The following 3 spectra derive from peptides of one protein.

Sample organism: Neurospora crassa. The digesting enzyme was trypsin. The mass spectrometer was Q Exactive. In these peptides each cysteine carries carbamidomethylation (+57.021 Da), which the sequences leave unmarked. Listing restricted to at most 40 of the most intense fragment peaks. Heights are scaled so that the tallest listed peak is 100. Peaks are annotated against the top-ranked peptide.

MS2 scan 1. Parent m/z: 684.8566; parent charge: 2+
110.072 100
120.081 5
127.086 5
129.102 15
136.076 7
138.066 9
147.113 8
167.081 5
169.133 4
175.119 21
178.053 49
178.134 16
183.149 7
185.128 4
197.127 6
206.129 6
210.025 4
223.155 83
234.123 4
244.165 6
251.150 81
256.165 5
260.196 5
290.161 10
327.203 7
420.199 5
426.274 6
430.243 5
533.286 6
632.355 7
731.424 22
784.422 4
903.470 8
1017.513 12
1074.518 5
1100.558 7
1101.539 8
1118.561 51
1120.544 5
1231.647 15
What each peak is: 110.072 imm(H) | 223.155 a2 | 251.150 b2 | 1118.561 y10 | 731.424 y6 | 175.119 y1 | 1231.647 y11 | 1017.513 y9 | 1101.539 y10-NH3 | 903.470 y8 | 632.355 y5 | 1100.558 y10-H2O | 533.286 y4 | 420.199 y3
Putative peptide: HLTNGDVVLMNR - 99%

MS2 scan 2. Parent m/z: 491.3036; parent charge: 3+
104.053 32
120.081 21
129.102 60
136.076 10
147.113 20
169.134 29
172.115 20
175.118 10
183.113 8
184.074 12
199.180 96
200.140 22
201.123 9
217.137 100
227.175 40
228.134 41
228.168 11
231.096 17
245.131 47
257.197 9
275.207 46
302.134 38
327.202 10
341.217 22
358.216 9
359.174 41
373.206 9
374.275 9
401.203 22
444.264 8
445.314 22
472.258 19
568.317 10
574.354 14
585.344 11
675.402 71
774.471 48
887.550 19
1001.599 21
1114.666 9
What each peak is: 217.137 internal LM-CO | 199.180 a2 | 675.402 y6 | 129.102 y1-H2O | 774.471 y7 | 245.131 internal LM | 275.207 y2 | 228.134 internal LN | 359.174 internal MLN | 227.175 b2 | 302.134 internal TEA | 104.053 imm(M) | 401.203 internal VTEA | 200.140 internal LN-CO | 445.314 y4 | 341.217 internal LNL | 1001.599 y9 | 147.113 y1 | 472.258 internal LMLN | 887.550 y8 | 231.096 internal TE | 574.354 y5 | 228.168 internal VK | 585.344 b5 | 568.317 b5-NH3 | 327.202 internal NLV | 374.275 y3 | 201.123 internal VT | 358.216 b3 | 257.197 y2-H2O | 183.113 internal VT-H2O
Putative peptide: ILMLNLVTEAVKK - 99%

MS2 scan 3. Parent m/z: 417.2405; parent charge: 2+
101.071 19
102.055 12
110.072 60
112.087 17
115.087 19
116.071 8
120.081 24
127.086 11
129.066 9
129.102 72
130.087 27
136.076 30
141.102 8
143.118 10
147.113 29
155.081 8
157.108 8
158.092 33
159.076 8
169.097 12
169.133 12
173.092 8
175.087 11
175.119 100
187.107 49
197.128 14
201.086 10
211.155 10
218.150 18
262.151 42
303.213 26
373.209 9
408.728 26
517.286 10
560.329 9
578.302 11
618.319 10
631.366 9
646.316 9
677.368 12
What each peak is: 175.119 y1 | 158.092 y1-NH3 | 408.728 parent-NH3^2 | 120.081 imm(F) | 112.087 imm(R-NH3) | 677.368 y6 | 578.302 y5 | 517.286 b4 | 157.108 y1-H2O
Putative peptide: RVNFAAR - 95%

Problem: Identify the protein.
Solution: DNA-directed RNA polymerase subunit (NCU01638, F5HFM2).